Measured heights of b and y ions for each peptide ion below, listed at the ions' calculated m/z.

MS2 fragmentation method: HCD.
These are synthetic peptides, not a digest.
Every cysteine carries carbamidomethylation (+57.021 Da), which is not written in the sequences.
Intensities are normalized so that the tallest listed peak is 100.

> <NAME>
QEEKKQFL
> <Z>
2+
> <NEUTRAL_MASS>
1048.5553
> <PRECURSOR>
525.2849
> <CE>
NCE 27
132.102=26 y1,
258.108=35 b2,
279.170=100 y2,
332.213=18 y5(2+),
386.203=5 b6(2+),
387.151=12 b3,
396.734=20 y6(2+),
407.229=14 y3,
459.738=68 b7(2+),
461.256=17 y7(2+),
535.324=40 y4,
643.341=18 b5,
663.419=37 y5,
771.400=18 b6,
792.461=82 y6,
918.468=3 b7,
921.504=22 y7

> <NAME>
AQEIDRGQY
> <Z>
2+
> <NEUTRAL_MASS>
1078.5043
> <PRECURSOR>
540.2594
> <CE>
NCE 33
182.081=12 y1,
200.103=55 b2,
329.146=15 b3,
523.262=14 y4,
638.289=28 y5,
713.358=2 b6,
751.373=42 y6,
770.379=2 b7,
880.416=100 y7,
898.438=6 b8

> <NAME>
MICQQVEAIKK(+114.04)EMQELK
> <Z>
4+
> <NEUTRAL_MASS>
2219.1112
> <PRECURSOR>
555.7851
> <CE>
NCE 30
147.113=11 y1,
245.132=12 b2,
260.197=12 y2,
389.239=3 y3,
405.162=11 b3,
481.920=1 b11(3+),
510.263=2 y7(2+),
517.298=5 y4,
533.221=11 b4,
574.311=16 y8(2+),
630.853=16 y9(2+),
648.339=13 y5,
659.336=13 y15(3+),
661.280=30 b5,
666.371=49 y10(2+),
697.031=2 y16(3+),
722.376=30 b11(2+),
730.893=100 y11(2+),
760.348=4 b6,
777.381=8 y6,
780.427=26 y12(2+),
844.456=8 y13(2+),
908.485=3 y14(2+),
988.501=4 y15(2+),
1019.519=9 y7,
1147.614=4 y8

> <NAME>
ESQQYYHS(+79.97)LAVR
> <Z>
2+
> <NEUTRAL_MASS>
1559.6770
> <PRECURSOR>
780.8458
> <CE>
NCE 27
175.119=100 y1,
274.187=45 y2,
345.140=23 b3,
345.224=50 y3,
458.309=37 y4,
463.218=19 y7(2+),
473.199=25 b4,
625.307=87 y5,
636.262=41 b5,
672.808=41 y10(2+),
716.324=40 y11(2+),
762.366=52 y6,
925.429=79 y7,
936.385=38 b7,
1088.492=75 y8,
1287.504=28 b10

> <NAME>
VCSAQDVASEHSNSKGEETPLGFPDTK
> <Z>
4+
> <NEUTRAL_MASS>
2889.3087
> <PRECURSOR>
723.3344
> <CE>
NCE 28
147.113=11 y1,
248.160=91 y2,
260.106=100 b2,
347.138=9 b3,
363.187=3 y3,
418.175=5 b4,
437.737=34 y8(2+),
460.240=72 y4,
488.261=4 y9(2+),
607.309=11 y5,
615.299=7 y17(3+),
639.274=2 b18(3+),
658.313=2 y18(3+),
661.261=11 b6,
664.330=46 y6,
687.324=3 y19(3+),
709.862=5 y13(2+),
711.003=5 y20(3+),
744.026=8 y21(3+),
760.329=3 b7,
777.414=14 y7,
782.368=18 y22(3+),
800.855=4 b15(2+),
810.399=6 y15(2+),
825.054=22 y23(3+),
829.365=6 b16(2+),
831.367=4 b8,
843.383=6 b24(3+),
848.733=24 y24(3+),
853.915=11 y16(2+),
874.467=84 y8,
877.744=83 y25(3+),
918.399=2 b9,
922.445=21 y17(2+),
931.087=29 y26(3+),
975.515=17 y9,
986.966=8 y18(2+),
1008.932=4 b19(2+),
1030.482=28 y19(2+),
1066.000=44 y20(2+),
1104.557=7 y10,
1115.535=15 y21(2+),
1173.048=26 y22(2+),
1184.500=2 b11,
1233.600=3 y11,
1237.078=5 y23(2+),
1272.596=5 y24(2+),
1290.621=14 y12

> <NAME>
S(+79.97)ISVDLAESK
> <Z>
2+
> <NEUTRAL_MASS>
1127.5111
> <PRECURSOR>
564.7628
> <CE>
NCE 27
147.113=15 y1,
234.145=49 y2,
281.090=16 b2,
363.187=10 y3,
368.122=6 b3,
434.225=18 y4,
547.309=24 y5,
662.336=83 y6,
761.404=32 y7,
848.436=100 y8

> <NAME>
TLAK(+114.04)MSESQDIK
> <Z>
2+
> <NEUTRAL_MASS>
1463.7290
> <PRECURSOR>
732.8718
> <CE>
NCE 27
147.113=15 y1,
215.139=33 b2,
260.197=22 y2,
286.176=9 b3,
375.224=9 y3,
503.282=4 y4,
528.314=22 b4,
590.287=40 y9(2+),
625.806=85 y10(2+),
659.354=15 b5,
682.348=10 y11(2+),
719.357=10 y6,
746.387=5 b6,
806.389=65 y7,
875.429=6 b7,
937.430=100 y8,
962.461=5 b8,
1179.567=30 y9,
1205.547=13 b10,
1250.604=39 y10,
1318.631=5 b11